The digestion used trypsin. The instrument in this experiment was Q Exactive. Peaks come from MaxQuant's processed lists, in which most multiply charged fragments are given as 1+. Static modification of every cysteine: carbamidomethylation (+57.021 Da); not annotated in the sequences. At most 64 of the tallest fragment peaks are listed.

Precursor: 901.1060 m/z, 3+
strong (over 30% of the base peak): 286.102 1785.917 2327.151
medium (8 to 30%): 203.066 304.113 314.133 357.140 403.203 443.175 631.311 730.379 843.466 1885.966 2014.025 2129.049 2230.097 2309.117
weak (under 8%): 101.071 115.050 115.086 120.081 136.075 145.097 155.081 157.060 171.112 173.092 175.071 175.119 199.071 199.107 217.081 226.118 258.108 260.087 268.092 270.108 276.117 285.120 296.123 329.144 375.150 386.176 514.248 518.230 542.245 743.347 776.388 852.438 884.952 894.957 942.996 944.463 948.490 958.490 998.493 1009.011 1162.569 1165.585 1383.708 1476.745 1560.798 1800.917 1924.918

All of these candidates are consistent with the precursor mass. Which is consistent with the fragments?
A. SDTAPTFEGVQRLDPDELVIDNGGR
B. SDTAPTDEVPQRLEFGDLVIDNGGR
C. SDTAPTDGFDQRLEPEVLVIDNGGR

Option: B; peptide: SDTAPTDEVPQRLEFGDLVIDNGGR. b and y ions that find a matching peak: 12 for A, 18 for B and 13 for C.

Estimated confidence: confident, 99%
Assignments: {"101.071": "imm Q", "115.050": "int(GG)", "120.081": "imm F", "145.097": "int(TA-28)", "155.081": "int(TA-18)", "171.112": "int(PT-28)", "173.092": "int(TA)", "175.071": "a2", "175.119": "y1", "199.071": "int(DT-18)", "199.107": "int(PT)", "203.066": "b2", "217.081": "int(DT)", "226.118": "int(PQ)", "276.117": "a3", "286.102": "b3-18", "296.123": "int(PTD-18)", "304.113": "b3", "314.133": "int(PTD)", "357.140": "b4-18", "375.150": "b4", "386.176": "y4-17", "403.203": "y4", "443.175": "int(PTDE)", "518.230": "y5", "542.245": "int(PTDEV)", "631.311": "y6", "730.379": "y7", "843.466": "y8", "884.952": "y16-17^2", "942.996": "y17^2", "958.490": "y9", "998.493": "y10-17", "1162.569": "y11", "1560.798": "y14", "1785.917": "y16", "2014.025": "y18", "2129.049": "y19", "2230.097": "y20", "2327.151": "y21"}